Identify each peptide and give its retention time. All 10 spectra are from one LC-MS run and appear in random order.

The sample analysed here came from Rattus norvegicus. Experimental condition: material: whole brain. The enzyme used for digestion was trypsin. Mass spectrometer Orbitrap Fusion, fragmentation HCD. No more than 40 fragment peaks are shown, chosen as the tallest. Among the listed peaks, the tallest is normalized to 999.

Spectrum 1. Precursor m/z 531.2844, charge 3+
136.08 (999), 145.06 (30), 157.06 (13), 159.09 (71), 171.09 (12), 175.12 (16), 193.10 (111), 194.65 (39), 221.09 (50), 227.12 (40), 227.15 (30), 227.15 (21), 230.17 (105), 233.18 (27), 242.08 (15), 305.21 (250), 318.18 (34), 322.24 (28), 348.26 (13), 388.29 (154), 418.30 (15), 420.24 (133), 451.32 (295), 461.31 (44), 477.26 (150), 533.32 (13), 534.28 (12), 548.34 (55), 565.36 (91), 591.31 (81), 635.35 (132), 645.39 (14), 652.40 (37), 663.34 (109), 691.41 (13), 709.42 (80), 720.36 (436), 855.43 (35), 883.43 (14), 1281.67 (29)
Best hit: [+304.2071]-DGWGYGSNK[+304.2071]
Confidence: firm
Peak labels: 136.08 [Imm-Y], 145.06 [int(GS)], 159.09 [Imm-W], 193.10 [int(GY-CO)], 221.09 [int(GY)], 305.21 [cleaved tag], 420.24 [b1], 451.32 [y1], 477.26 [b2], 548.34 [y2-NH3], 565.36 [y2], 635.35 [a3], 652.40 [y3], 663.34 [b3], 691.41 [y4-H2O], 709.42 [y4], 720.36 [b4], 855.43 [a5], 883.43 [b5]
RT: 71.0 min

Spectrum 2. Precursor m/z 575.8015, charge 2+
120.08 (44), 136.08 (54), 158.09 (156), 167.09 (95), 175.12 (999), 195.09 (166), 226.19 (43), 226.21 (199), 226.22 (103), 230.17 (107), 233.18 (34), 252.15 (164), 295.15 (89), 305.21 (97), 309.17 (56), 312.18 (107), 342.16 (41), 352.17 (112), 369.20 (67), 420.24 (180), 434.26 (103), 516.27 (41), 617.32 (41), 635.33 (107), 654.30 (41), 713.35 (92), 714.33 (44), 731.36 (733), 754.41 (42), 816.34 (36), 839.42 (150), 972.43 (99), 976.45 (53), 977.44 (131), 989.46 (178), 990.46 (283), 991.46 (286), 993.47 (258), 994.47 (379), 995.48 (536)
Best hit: [+304.2071]-DQSFGHR
Confidence: firm
Peak labels: 120.08 [Imm-F], 158.09 [y1-NH3], 167.09 [int(GH-CO)], 175.12 [y1], 195.09 [int(GH)], 295.15 [y2-NH3], 305.21 [cleaved tag], 312.18 [y2], 342.16 [int(FGH)], 352.17 [y3-NH3], 369.20 [y3], 420.24 [b1], 516.27 [y4], 617.32 [b3-H2O], 635.33 [b3], 713.35 [y6-H2O], 714.33 [y6-NH3], 731.36 [y6], 839.42 [b5]
RT: 18.9 min

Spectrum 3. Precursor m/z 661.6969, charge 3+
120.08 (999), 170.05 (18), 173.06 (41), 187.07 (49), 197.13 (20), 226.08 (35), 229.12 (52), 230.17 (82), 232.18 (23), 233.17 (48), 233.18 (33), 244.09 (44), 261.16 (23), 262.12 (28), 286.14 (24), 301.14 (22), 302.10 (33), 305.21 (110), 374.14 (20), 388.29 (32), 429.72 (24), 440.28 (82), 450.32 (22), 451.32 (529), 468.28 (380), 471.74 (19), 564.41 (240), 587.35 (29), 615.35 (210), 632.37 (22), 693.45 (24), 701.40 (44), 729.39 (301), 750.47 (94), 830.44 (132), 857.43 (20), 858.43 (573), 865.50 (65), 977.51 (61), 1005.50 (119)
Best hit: [+304.2071]-YFNEFLDGELK[+304.2071]
Confidence: firm
Peak labels: 120.08 [Imm-F], 173.06 [int(DG)], 187.07 [int(GE)], 226.08 [int(NE-H2O)], 229.12 [int(LD)], 233.17 [int(FL-CO)], 244.09 [int(NE)], 261.16 [int(FL)], 262.12 [int(FN)], 286.14 [int(LDG)], 302.10 [int(DGE)], 305.21 [cleaved tag], 440.28 [a1], 451.32 [y1], 468.28 [b1], 564.41 [y2], 587.35 [a2], 615.35 [b2], 693.45 [y3], 701.40 [a3], 729.39 [b3], 750.47 [y4], 830.44 [a4], 858.43 [b4], 865.50 [y5], 977.51 [a5], 1005.50 [b5]
RT: 108.1 min

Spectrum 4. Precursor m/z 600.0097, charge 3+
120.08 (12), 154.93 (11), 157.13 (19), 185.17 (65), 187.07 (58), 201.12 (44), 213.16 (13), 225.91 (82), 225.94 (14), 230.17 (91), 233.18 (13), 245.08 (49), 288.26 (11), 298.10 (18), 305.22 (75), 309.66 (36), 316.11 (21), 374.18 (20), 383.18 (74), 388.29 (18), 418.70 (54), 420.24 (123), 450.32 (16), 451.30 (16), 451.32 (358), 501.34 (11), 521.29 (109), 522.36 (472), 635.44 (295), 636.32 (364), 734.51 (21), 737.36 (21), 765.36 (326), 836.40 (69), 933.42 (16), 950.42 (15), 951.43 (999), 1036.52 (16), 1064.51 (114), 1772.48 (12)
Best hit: [+304.2071]-DTDEADLVLAK[+304.2071]
Confidence: firm
Peak labels: 185.17 [int(LV-CO)], 187.07 [int(AD)], 213.16 [int(LV)], 245.08 [int(DE)], 298.10 [int(DEA-H2O)], 305.22 [cleaved tag], 316.11 [int(DEA)], 420.24 [b1], 451.32 [y1], 521.29 [b2], 522.36 [y2], 635.44 [y3], 636.32 [b3], 734.51 [y4], 737.36 [a4], 765.36 [b4], 836.40 [b5], 933.42 [b6-H2O], 951.43 [b6], 1036.52 [a7], 1064.51 [b7]
RT: 98.9 min

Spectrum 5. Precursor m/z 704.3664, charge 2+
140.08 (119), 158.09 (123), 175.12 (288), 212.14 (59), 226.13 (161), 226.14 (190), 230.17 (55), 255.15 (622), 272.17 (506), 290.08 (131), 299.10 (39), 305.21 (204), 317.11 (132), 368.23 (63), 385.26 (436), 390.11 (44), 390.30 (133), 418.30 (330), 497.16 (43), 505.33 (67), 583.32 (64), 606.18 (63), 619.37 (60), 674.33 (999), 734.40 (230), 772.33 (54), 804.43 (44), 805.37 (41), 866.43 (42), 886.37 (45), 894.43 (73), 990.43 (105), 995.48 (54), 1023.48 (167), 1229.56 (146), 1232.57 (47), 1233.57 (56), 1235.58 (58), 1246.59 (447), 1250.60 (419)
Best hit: [+304.2071]-ISNDC[+57.0215]ELPR
Confidence: firm
Peak labels: 158.09 [y1-NH3], 175.12 [y1], 255.15 [y2-NH3], 272.17 [y2], 290.08 [int(C[+57.0215]E)], 299.10 [int(SND-H2O)], 305.21 [cleaved tag], 317.11 [int(SND)], 368.23 [y3-NH3], 385.26 [y3], 390.11 [int(NDC[+57.0215])], 390.30 [a1], 418.30 [b1], 505.33 [b2], 619.37 [b3], 674.33 [y5], 734.40 [b4], 772.33 [y6-NH3], 866.43 [a5], 886.37 [y7-NH3], 894.43 [b5], 990.43 [y8], 995.48 [a6], 1023.48 [b6]
RT: 66.4 min

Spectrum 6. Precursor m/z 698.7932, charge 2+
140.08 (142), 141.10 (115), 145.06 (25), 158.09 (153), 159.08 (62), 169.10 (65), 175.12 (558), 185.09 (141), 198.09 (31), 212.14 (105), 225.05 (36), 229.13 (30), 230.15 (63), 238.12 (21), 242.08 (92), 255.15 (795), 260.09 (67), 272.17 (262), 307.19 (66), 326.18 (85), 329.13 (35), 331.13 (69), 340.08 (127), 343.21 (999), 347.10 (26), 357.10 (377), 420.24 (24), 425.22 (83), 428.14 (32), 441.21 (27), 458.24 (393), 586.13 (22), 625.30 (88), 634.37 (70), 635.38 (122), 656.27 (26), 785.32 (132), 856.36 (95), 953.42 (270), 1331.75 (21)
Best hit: [+42.0106]-AASGDPAC[+57.0215]AESYR
Confidence: firm
Peak labels: 158.09 [y1-NH3], 175.12 [y1], 185.09 [b2], 242.08 [int(SGD-H2O)], 260.09 [int(SGD)], 329.13 [int(PAC[+57.0215])], 331.13 [int(ASGD)], 425.22 [y3], 625.30 [y5], 785.32 [y6], 856.36 [y7], 953.42 [y8]
RT: 44.5 min

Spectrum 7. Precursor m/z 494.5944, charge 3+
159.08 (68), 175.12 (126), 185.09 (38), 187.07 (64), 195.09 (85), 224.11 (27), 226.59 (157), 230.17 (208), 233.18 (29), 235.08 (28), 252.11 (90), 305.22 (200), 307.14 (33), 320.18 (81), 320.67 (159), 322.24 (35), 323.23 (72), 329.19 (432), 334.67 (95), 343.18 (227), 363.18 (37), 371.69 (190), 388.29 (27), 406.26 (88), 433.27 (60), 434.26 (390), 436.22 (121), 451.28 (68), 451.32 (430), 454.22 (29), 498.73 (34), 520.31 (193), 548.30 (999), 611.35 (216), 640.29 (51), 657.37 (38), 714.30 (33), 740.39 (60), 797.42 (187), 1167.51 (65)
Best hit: [+304.2071]-ENHGEC[+57.0215]K[+304.2071]
Confidence: firm
Peak labels: 159.08 [int(GE-CO)], 187.07 [int(GE)], 195.09 [int(HG)], 224.11 [int(NH-CO)], 252.11 [int(NH)], 305.22 [cleaved tag], 334.67 [b3-NH3^2], 343.18 [b3^2], 363.18 [b4-NH3^2], 371.69 [b4^2], 406.26 [a1], 434.26 [b1], 436.22 [b5^2], 451.32 [y1], 520.31 [a2], 548.30 [b2], 611.35 [y2], 657.37 [a3], 740.39 [y3], 797.42 [y4]
RT: 19.2 min

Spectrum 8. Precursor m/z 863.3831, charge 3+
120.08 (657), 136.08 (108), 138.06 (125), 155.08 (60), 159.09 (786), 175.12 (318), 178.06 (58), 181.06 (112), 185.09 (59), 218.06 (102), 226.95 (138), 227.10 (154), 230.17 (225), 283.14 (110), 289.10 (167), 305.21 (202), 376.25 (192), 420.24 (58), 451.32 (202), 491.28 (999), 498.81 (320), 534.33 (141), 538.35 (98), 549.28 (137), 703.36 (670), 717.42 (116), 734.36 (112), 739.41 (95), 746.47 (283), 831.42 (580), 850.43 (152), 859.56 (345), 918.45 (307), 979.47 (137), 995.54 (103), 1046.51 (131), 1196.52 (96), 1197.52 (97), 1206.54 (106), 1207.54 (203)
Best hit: [+304.2071]-ADPDFEC[+57.0215]GWC[+57.0215]QSPGQC[+57.0215]TLR
Confidence: firm
Peak labels: 120.08 [Imm-F], 155.08 [int(PG)], 159.09 [Imm-W], 175.12 [y1], 185.09 [int(SP)], 218.06 [int(C[+57.0215]G)], 283.14 [int(PGQ)], 289.10 [int(C[+57.0215]Q)], 305.21 [cleaved tag], 376.25 [b1], 491.28 [b2], 549.28 [y4], 703.36 [b4], 734.36 [y6], 831.42 [y7], 850.43 [b5], 918.45 [y8], 979.47 [b6], 1046.51 [y9], 1196.52 [b8], 1197.52 [b8 M+1], 1206.54 [y10]
RT: 97.5 min

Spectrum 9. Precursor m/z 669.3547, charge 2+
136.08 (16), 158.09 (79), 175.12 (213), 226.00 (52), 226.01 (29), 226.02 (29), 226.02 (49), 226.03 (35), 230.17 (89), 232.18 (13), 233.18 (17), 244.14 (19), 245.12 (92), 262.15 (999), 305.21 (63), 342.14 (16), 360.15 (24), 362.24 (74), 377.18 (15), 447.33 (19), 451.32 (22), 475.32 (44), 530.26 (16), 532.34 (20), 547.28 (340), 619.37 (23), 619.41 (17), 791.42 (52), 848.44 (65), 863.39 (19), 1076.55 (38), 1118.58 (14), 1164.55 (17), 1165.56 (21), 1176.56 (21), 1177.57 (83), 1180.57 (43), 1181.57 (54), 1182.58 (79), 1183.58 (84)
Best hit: [+304.2071]-GLGSGDGLDSR
Confidence: firm
Peak labels: 158.09 [y1-NH3], 175.12 [y1], 244.14 [y2-H2O], 245.12 [y2-NH3], 262.15 [y2], 305.21 [cleaved tag], 360.15 [y3-NH3], 362.24 [b1], 377.18 [y3], 447.33 [a2], 475.32 [b2], 530.26 [y5-NH3], 532.34 [b3], 547.28 [y5], 619.37 [b4], 791.42 [b6], 848.44 [b7], 863.39 [y9], 1076.55 [b9]
RT: 54.8 min

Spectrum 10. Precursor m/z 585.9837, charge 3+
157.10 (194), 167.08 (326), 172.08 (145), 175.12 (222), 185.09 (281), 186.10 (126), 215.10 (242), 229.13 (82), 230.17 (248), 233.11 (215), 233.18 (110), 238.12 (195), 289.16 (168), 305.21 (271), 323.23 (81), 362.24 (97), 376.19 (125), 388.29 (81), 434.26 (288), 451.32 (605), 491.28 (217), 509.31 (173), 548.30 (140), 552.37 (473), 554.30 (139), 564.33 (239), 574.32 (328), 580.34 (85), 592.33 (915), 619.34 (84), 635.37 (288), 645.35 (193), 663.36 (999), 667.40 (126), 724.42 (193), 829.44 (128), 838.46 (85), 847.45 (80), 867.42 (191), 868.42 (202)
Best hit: [+304.2071]-EGTAPSANGDTK[+304.2071]
Confidence: firm
Peak labels: 157.10 [int(PS-CO)], 167.08 [int(PS-H2O)], 185.09 [int(PS)], 305.21 [cleaved tag], 434.26 [b1], 451.32 [y1], 491.28 [b2], 552.37 [y2], 564.33 [a3], 574.32 [b3-H2O], 592.33 [b3], 635.37 [a4], 645.35 [b4-H2O], 663.36 [b4], 667.40 [y3], 724.42 [y4], 829.44 [b6-H2O], 838.46 [y5], 847.45 [b6]
RT: 44.9 min